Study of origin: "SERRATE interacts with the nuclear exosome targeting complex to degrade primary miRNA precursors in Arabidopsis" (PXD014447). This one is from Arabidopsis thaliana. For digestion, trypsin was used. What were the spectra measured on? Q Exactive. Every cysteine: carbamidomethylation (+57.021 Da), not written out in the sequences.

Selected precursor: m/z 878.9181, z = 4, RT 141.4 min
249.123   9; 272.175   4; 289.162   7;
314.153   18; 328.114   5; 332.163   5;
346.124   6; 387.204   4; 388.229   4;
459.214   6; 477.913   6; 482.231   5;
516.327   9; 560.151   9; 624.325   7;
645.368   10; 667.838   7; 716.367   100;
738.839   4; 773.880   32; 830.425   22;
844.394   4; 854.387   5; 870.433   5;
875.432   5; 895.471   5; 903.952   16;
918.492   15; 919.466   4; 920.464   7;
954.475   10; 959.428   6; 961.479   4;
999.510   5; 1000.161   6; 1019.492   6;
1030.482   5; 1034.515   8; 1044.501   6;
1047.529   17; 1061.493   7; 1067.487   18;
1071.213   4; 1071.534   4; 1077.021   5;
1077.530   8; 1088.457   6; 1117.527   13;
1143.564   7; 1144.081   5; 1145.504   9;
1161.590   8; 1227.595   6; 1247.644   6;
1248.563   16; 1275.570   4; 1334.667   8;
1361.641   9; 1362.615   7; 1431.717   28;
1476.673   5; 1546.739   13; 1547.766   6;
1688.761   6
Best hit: MSLWYEHLGMLDETFLDPSSLECIEKVNR, 99%
Modified residues: only the fixed ones; Chemical formula: C155H238N38O49S3; Precursor mass error: -0.8 ppm; Precursor neutral mass: 3511.643 Da; Stretches of unproven order: M1-L3, W4-G9, S20-L21, C23-I24, N28-R29
What each peak is: 249.123: internal TF; 289.162: y2; 314.153: b3-H2O; 328.114: internal DET-H2O; 332.163: b3; 346.124: internal DET; 387.204: internal SLW; 388.229: y3; 477.913: y12+++; 516.327: y4; 624.325: y10++; 645.368: y5; 667.838: y11++; 716.367: y12++; 738.839: b12++; 773.880: y13++; 830.425: y14++; 903.952: y15++; 918.492: y7; 954.475: y16++; 1030.482: y8-NH3; 1047.529: y8; 1117.527: b9; 1143.564: y9-NH3; 1247.644: y10; 1248.563: b10; 1334.667: y11; 1361.641: b11; 1431.717: y12; 1476.673: b12; 1546.739: y13; 1688.761: b14-H2O